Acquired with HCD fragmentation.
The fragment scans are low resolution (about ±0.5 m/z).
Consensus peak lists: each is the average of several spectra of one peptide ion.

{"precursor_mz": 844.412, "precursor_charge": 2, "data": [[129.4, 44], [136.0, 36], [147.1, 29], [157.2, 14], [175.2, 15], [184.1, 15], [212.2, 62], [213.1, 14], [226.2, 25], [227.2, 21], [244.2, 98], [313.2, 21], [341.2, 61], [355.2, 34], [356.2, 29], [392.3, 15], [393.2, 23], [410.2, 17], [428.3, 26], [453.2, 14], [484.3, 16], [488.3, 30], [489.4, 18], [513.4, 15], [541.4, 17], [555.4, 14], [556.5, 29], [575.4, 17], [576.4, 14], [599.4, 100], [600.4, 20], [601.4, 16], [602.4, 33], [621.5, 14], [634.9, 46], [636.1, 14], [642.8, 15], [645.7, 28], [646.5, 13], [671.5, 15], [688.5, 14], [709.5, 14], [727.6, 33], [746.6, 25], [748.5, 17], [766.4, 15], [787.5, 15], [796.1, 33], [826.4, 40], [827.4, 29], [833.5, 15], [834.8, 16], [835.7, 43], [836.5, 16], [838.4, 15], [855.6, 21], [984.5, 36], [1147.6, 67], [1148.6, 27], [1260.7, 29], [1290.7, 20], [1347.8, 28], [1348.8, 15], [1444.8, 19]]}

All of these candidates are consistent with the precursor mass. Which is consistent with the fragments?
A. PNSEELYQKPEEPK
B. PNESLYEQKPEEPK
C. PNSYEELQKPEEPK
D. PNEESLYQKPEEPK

B, PNESLYEQKPEEPK. Counting the matched b and y ions gives 11 for A, 16 for B, 10 for C and 12 for D.

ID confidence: very strong, 99%
Interpreted peaks:
m/z 599.4: y5
m/z 244.2: y2
m/z 1147.6: y9
m/z 212.2: b2
m/z 341.2: b3
m/z 835.7: precursor-H2O++
m/z 136.0: imm(Y)
m/z 984.5: y8
m/z 727.6: y6
m/z 796.1: y13++
m/z 1260.7: y10
m/z 147.1: y1
m/z 1347.8: y11
m/z 1148.6: y9 13C
m/z 428.3: b4
m/z 226.2: y2-H2O
m/z 313.2: a3
m/z 855.6: y7
m/z 600.4: y5 13C
m/z 1444.8: b12
m/z 541.4: b5
m/z 410.2: b4-H2O
m/z 833.5: b7
m/z 1348.8: y11 13C
m/z 513.4: a5
m/z 184.1: a2
m/z 709.5: y6-H2O